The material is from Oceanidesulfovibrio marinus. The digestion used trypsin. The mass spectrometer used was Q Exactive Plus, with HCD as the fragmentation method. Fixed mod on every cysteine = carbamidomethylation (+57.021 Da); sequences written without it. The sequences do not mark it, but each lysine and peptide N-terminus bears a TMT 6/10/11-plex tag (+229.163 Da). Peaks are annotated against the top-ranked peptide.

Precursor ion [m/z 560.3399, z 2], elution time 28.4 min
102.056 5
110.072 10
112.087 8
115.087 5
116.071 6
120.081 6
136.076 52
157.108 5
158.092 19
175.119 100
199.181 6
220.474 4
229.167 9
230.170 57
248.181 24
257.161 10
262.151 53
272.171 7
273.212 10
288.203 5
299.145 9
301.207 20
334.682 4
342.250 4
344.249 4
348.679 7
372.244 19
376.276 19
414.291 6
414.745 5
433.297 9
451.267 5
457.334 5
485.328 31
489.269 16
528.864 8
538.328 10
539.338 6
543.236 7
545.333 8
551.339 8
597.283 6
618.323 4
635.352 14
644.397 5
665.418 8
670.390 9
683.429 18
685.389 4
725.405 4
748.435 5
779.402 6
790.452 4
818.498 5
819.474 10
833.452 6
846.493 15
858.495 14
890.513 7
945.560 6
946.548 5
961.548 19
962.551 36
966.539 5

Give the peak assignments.
* 112.09 = imm. R-NH3
* 136.08 = imm. Y
* 157.11 = y1-H2O
* 158.09 = y1-NH3
* 175.12 = y1
* 230.17 = intact tag
* 257.16 = y2-NH3
* 273.21 = a1
* 301.21 = b1
* 344.25 = a2
* 372.24 = b2
* 457.33 = a3
* 485.33 = b3
* 551.34 = p-H2O²⁺
* 618.32 = y5-NH3
* 635.35 = y5
* 665.42 = b5-H2O
* 683.43 = b5
* 748.44 = y6
* 818.50 = a6
* 819.47 = y7
* 846.49 = b6
* 945.56 = b7

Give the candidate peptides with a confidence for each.
AALPTYVR
ID confidence: very strong, 99%

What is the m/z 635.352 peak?
m/z: 635.352 | Ion: y5 | Description: the last 5 residues (PTYVR), charge 1+